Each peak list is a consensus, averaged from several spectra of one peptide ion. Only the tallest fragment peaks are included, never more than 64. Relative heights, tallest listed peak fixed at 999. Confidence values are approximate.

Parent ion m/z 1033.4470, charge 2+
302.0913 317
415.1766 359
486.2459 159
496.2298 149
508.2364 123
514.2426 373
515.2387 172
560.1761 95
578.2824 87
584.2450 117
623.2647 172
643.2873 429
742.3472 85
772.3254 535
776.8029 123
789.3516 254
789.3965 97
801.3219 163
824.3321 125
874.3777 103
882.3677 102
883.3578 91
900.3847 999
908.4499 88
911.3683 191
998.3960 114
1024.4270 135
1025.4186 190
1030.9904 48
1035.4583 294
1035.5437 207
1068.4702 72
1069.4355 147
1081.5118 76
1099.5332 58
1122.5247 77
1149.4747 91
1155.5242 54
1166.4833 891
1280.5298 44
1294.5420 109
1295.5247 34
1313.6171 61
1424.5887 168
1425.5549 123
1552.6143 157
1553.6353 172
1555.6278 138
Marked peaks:
ion	m/z
y4	508.2364
y5 +D	623.2647
y7 +SN	824.3321
y8 +S	911.3683
y9 +S	998.3960
y10 +A	1069.4355
y11 +P	1166.4833
y12 +Q	1294.5420
y14 +EE	1552.6143
y14++	776.8029
b3 +DGE	302.0913
b4 +L	415.1766
b5 +V	514.2426
b6 +E	643.2873
b7 +E	772.3254
b8 +Q	900.3847
b10 +PA	1068.4702
y11-NH3	1149.4747
y16-NH3++	874.3777
b5-H2O	496.2298
b8-H2O	882.3677
b8-NH3	883.3578
a5	486.2459
prec-H2O++	1024.4270
b5 isotope	515.2387
y12 isotope	1295.5247
y14 isotope	1553.6353
Proposed peptides:
1) DGELVEEQPASSSNDTMEK (firm)
Formula: C82H132N22O38S; Calculated monoisotopic mass: 2064.8794 Da; Share of listed intensity explained: 72%; Cleavages seen: 12 of 18; Order taken from the database: D1-E3, S13-N14, T16-K19

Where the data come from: Sample origin: Zea mays. Fragment ions were generated by CID.